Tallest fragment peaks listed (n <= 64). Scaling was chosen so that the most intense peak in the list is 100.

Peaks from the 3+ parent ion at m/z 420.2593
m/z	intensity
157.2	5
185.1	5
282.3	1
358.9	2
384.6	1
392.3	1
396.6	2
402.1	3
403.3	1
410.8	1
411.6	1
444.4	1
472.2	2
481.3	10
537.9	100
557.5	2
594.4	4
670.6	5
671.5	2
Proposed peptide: ALIESIHLNIK[Label:13C(6)15N(2)]
Confidence: 0.80
Other contenders: something unlisted (0.20)
Fragment ions: 157.2 (a2), 185.1 (b2), 358.9 (y9^3+), 481.3 (y8^2+), 537.9 (y9^2+), 594.4 (y10^2+)

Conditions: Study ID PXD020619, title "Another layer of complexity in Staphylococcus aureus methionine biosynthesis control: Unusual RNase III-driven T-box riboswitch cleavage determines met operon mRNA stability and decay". The sample originates from Staphylococcus aureus subsp. aureus str. Newman. The digestion used trypsin. Fragmented using CID. Fragment tolerance: 0.5 m/z.